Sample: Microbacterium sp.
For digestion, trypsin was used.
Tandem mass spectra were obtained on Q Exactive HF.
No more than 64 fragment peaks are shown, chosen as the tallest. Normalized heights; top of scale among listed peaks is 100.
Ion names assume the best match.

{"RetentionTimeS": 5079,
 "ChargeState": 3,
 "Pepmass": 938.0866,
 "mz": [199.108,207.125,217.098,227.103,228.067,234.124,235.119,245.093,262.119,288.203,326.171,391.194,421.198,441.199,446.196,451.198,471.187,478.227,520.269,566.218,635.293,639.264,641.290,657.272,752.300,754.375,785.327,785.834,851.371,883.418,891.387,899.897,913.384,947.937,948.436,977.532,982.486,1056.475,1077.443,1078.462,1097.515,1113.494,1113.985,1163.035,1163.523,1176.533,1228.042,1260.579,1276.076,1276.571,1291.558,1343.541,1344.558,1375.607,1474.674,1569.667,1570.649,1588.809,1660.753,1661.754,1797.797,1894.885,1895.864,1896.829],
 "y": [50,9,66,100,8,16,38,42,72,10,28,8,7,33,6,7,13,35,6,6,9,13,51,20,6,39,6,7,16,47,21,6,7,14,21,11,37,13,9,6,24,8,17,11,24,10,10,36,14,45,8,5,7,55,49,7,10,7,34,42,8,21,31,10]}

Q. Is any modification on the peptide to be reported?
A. None.

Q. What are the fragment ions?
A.
199.11 int. PE-CO
207.13 int. PH-CO
227.10 int. PE
234.12 a2
235.12 int. PH
245.09 b2-NH3
262.12 b2
326.17 int. PEV
391.19 y3
421.20 int. PHW
441.20 int. PEVD
451.20 int. SEPH
471.19 b4-NH3
478.23 y4
520.27 int. PHWV
635.29 int. PHWVD
641.29 y5
657.27 int. PEVDSE
754.38 y6
883.42 y7
947.94 y15²⁺
948.44 y15²⁺+i
982.49 y8
1097.52 y9
1113.49 y18²⁺
1260.58 y10
1276.08 y21²⁺
1375.61 y11
1474.67 y12
1660.75 y13
1661.75 y13+i

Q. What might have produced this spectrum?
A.
1. FNPEVDSEPHWVDYDVELYSTDR, probability 0.99

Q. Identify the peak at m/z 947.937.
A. mz=947.937; ion=y15²⁺; description=the last 15 residues (PHWVDYDVELYSTDR), charge 2+